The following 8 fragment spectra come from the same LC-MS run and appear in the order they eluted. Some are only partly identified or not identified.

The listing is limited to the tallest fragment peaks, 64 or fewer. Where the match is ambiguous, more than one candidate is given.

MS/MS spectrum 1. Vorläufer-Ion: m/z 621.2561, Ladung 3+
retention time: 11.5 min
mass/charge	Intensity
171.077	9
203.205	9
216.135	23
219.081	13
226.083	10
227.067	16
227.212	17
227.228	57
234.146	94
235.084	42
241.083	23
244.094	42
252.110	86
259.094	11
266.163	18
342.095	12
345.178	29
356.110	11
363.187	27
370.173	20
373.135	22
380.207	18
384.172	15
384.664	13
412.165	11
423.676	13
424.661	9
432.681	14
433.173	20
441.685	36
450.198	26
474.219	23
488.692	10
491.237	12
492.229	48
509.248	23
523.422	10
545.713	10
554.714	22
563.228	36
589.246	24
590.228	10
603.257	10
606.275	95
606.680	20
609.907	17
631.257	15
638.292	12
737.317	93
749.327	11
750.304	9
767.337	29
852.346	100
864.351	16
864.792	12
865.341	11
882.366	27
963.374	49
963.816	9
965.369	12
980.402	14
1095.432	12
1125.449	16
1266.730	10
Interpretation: no peptide assigned

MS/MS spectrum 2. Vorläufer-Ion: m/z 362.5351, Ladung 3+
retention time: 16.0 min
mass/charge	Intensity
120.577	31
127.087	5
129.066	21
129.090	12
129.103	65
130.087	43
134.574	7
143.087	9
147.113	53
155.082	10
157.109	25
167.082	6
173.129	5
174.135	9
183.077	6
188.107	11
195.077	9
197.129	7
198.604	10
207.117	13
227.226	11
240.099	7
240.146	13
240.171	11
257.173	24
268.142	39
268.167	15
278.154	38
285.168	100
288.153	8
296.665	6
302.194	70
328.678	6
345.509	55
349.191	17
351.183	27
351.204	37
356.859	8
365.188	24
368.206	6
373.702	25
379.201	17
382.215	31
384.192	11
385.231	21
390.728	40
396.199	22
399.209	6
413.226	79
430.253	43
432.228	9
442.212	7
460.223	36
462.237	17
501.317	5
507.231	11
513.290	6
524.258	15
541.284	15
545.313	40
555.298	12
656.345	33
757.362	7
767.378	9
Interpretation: RQQQLT(-18.01)AMK 0.90
Order taken from the database: R1-Q2
Marked peaks:
127.087 internal T(-18.01)A-CO
129.103 y1-H2O
130.087 y1-NH3
134.574 b2-NH3++
143.087 b2++
147.113 y1
155.082 internal T(-18.01)A
197.129 internal LT(-18.01)
198.604 b3-NH3++
207.117 b3++
257.173 a2
268.142 b2-NH3
268.167 internal LT(-18.01)A
278.154 y2
285.168 b2
328.678 y6-NH3++
349.191 y3
356.859 precursor-NH3+++
385.231 a3
396.199 b3-NH3
399.209 internal LT(-18.01)AM
413.226 b3
432.228 y4
513.290 a4
524.258 b4-NH3
541.284 b4
545.313 y5
656.345 y6-NH3

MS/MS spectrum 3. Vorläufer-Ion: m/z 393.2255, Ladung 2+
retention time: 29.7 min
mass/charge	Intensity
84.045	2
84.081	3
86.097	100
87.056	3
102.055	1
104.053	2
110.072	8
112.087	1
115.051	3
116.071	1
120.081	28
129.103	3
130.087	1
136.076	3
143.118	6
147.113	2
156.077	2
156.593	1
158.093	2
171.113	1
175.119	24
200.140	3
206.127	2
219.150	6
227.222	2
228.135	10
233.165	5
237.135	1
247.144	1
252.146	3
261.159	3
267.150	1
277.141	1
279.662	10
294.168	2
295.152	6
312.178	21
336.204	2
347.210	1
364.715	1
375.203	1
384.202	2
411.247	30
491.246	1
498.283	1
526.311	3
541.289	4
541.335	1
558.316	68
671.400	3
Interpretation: GGIFVHR 0.99
Order taken from the database: none
Marked peaks:
86.097 L/I immonium
87.056 a2
110.072 H immonium
112.087 R-NH3 immonium
115.051 b2
120.081 F immonium
143.118 internal GI-CO
158.093 y1-NH3
171.113 internal GI
175.119 y1
200.140 a3
219.150 internal FV-CO
228.135 b3
233.165 internal IF-CO
237.135 internal VH
247.144 internal FV
261.159 internal IF
279.662 y4++
294.168 y2-H2O
295.152 y2-NH3
312.178 y2
336.204 y5++
347.210 a4
364.715 y6++
375.203 b4
384.202 internal FVH
411.247 y3
541.289 y4-NH3
558.316 y4
671.400 y5

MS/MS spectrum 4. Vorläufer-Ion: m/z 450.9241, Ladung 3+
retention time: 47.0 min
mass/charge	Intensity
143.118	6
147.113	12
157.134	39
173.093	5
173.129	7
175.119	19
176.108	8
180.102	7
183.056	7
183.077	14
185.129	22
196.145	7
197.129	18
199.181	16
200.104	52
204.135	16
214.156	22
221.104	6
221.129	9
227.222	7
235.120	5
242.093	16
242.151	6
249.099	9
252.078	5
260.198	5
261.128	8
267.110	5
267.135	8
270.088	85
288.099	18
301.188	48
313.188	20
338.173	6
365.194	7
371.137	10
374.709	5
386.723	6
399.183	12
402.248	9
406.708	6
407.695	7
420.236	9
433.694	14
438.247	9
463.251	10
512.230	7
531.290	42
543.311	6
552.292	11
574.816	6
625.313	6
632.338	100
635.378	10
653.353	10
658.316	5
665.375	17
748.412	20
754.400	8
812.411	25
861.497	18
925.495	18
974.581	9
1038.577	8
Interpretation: IAQIIM(+15.99)LNHPGK 0.99
Order taken from the database: I1-A2
Marked peaks:
147.113 y1
157.134 a2
185.129 b2
204.135 y2
301.188 y3
313.188 b3
365.194 internal LNH
374.709 y7-CH4SO++
406.708 y7++
420.236 y4-H2O
438.247 y4
463.251 y8++
512.230 internal M(+15.99)LNH
552.292 y5
665.375 y6
748.412 y7-CH4SO
812.411 y7
861.497 y8-CH4SO
925.495 y8
974.581 y9-CH4SO
1038.577 y9

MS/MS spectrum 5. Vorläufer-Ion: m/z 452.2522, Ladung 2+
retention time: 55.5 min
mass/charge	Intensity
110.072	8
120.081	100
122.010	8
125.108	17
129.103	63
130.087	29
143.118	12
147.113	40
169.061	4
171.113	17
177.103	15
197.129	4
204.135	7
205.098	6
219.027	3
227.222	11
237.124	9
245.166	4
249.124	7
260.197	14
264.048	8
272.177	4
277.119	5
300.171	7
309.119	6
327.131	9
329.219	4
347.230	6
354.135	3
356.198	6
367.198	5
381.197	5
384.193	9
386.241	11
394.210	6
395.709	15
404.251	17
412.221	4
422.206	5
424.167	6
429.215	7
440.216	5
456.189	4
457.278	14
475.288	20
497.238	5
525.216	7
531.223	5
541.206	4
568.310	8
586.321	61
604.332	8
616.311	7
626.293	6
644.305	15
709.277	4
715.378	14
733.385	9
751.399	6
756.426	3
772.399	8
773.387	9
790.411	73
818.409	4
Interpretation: LGFE(-18.01)AGSIK 0.45; LGFE(-18.01)AGSLK 0.45
Marked peaks, taking the likeliest candidate:
120.081 F immonium
129.103 y1-H2O
130.087 y1-NH3
143.118 a2
147.113 y1
171.113 b2
177.103 internal GF-CO
205.098 internal GF
260.197 y2
300.171 b3-H2O
327.131 internal E(-18.01)AGS
329.219 y3-H2O
347.230 y3
367.198 y7++
386.241 y4-H2O
395.709 y8++
404.251 y4
429.215 b4
457.278 y5-H2O
475.288 y5
568.310 y6-H2O
586.321 y6
616.311 a7
626.293 b7-H2O
644.305 b7
715.378 y7-H2O
733.385 y7
772.399 y8-H2O
773.387 y8-NH3
790.411 y8

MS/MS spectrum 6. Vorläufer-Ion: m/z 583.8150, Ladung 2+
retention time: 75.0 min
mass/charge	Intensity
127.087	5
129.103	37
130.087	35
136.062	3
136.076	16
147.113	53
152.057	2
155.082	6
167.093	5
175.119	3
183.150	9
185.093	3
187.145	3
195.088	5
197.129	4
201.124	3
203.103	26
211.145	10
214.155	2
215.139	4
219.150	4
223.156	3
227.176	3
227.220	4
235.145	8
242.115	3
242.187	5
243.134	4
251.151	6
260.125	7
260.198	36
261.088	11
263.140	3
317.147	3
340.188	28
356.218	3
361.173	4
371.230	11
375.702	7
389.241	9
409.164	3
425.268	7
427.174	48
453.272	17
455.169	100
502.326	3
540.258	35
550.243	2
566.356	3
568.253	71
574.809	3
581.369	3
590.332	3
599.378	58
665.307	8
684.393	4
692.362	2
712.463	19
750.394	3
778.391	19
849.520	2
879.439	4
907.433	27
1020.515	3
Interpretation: YN(-17.03)GHLPIEIK 0.70; none of these 0.30
Marked peaks:
129.103 y1-H2O
130.087 y1-NH3
136.076 Y immonium
147.113 y1
167.093 internal GH-CO
183.150 internal LP-CO
195.088 internal GH
211.145 internal LP
215.139 internal IE-CO
223.156 internal HL-CO
242.187 y2-H2O
243.134 internal IE
251.151 internal HL
260.198 y2
261.088 b2
340.188 internal PIE
356.218 internal IEI
371.230 y3-H2O
389.241 y3
425.268 y7++
427.174 a4
453.272 internal LPIE
455.169 b4
502.326 y4
540.258 a5
550.243 b5-H2O
568.253 b5
574.809 precursor-H2O++
581.369 y5-H2O
599.378 y5
665.307 b6
712.463 y6
750.394 a7
778.391 b7
849.520 y7
879.439 a8
907.433 b8
1020.515 b9

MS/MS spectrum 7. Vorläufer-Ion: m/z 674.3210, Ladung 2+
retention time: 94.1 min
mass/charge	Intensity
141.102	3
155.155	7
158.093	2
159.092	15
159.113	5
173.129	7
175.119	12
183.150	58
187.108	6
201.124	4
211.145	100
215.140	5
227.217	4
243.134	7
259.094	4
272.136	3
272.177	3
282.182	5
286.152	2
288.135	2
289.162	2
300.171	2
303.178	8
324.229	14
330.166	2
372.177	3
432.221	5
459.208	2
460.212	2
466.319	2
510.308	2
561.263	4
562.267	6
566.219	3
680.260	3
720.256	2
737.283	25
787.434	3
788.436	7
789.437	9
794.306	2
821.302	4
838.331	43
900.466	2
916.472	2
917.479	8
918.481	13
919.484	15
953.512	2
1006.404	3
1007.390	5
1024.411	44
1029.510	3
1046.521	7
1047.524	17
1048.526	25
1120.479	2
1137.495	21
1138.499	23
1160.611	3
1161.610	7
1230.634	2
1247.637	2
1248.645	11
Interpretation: [+26.0157]-IAIWTGNC[+45.9877]QNR 0.40; none of these 0.60
Marked peaks:
158.093 y1-NH3
159.092 W immonium
175.119 y1
183.150 a2
211.145 b2
272.136 y2-NH3
272.177 internal IW-CO
288.135 internal WT
289.162 y2
300.171 internal IW
324.229 b3
510.308 b4
566.219 y4
680.260 y5
720.256 y6-NH3
737.283 y6
821.302 y7-NH3
838.331 y7
1006.404 y8-H2O
1007.390 y8-NH3
1024.411 y8
1137.495 y9
1138.499 y9 13C

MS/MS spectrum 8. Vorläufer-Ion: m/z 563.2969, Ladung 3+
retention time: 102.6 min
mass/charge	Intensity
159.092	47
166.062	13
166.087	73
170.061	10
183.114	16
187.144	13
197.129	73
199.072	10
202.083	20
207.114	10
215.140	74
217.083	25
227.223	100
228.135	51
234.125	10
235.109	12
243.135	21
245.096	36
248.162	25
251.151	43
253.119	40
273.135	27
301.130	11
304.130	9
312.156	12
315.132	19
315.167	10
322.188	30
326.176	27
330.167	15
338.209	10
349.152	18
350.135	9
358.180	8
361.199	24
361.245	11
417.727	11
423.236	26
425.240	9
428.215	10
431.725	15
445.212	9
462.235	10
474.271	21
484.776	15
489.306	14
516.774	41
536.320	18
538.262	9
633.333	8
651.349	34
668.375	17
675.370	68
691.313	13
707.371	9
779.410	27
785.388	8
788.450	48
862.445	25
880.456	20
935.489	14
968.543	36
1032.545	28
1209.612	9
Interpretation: none found

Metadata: The sample is from Danio rerio. Digest: trypsin. The spectra were recorded with HCD fragmentation.